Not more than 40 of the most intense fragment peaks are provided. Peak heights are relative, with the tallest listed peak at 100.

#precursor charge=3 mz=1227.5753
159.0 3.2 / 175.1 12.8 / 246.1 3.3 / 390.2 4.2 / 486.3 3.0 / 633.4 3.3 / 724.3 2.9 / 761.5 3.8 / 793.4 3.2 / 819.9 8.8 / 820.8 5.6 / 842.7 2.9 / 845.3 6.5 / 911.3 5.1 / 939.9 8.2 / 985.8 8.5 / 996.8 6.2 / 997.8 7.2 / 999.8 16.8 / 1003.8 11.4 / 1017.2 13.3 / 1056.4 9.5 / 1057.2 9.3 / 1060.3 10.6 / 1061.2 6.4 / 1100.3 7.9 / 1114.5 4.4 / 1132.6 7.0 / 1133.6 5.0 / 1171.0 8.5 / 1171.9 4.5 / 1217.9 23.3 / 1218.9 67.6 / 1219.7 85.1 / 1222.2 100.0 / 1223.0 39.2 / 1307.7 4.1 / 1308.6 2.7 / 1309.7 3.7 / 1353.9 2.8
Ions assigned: 175.1 = y1+ +R, 390.2 = y3+ +SK, 633.4 = y5+ +NE, 761.5 = y6+ +K, 1309.7 = y11+, 842.7 = y15++, 911.3 = y16++ +H, 939.9 = y17++ +G, 1003.8 = y19++ +GA, 1060.3 = y20++ +I, 1217.9 = y22++ +WE, 486.3 = b4+, 1132.6 = b10+, 999.8 = b18++, 1056.4 = b19++ +L, 1222.2 = b23++, 1114.5 = b10-H2O+, 1017.2 = b28+++ or b9+, 159.0 = Imm-W, 1133.6 = b10+ isotope
Ranking:
1) RLSENNCSLDDWEIGAGHLSSSAFNSEKNESKR 99%
Mods: none
Formula: C152H238N48O57S
Calculated monoisotopic mass: 3679.6921 Da
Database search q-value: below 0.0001
Protein: LIM domain and actin-binding protein 1 (Lima1, Q9ERG0)
Order not fixed by the main ion series: R1-E4, N5-D10, W12-E13, G15-A16, F24-E27, N29-E30, S31-K32

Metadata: Sample: Mus musculus. Protease used: trypsin. Spectra from Orbitrap Fusion, fragmentation method HCD. The fragment scans are low resolution (about ±0.5 m/z).